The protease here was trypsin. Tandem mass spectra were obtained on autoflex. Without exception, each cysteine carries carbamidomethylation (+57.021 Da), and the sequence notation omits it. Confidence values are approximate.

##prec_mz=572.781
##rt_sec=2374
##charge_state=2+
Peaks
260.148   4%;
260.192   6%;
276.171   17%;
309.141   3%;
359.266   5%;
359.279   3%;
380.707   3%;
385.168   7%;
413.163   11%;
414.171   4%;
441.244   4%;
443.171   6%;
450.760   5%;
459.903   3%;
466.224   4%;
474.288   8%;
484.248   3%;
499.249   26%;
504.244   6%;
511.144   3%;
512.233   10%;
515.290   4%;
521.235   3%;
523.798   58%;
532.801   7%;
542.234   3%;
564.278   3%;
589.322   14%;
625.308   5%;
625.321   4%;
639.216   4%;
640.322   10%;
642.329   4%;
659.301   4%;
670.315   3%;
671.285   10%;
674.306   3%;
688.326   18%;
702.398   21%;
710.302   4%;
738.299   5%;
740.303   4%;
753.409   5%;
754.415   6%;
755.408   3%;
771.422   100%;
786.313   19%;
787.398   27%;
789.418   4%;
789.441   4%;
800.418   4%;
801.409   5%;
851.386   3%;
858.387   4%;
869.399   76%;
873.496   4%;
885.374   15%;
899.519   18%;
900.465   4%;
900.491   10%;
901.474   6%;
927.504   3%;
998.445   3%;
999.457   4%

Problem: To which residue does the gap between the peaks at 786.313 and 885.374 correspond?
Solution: The separation is 99.061, consistent with valine (V) at residue mass 99.068.

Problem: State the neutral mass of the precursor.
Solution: That works out to 1143.547 Da: (m/z − 1.00728) × 2.

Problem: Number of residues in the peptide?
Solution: The peptide is 9 residues long.

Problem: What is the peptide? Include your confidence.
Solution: FKS[+79.9663]LDDVIK
Confidence in the match: confident

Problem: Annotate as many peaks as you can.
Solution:
| m/z | ion |
|---|---|
| 771.422 | y7-H3PO4+ |
| 869.399 | y7+ |
| 523.798 | prec-H3PO4++ |
| 787.398 | b7-H3PO4+ |
| 499.249 | y8++ |
| 702.398 | y6+ |
| 786.313 | b6+ |
| 899.519 | y8-H3PO4+ |
| 688.326 | b6-H3PO4+ |
| 276.171 | b2+ |
| 885.374 | b7+ |
| 589.322 | y5+ |
| 900.491 | b8-H3PO4+ |
| 671.285 | b5+ |
| 474.288 | y4+ |
| 443.171 | b3+ |
| 260.192 | y2+ |
| 359.266 | y3+ |
| 511.144 | int(S[+79.9663]LDD) |
| 998.445 | b8+ |
| 851.386 | y7-H2O+ |
| 564.278 | prec-NH3++ |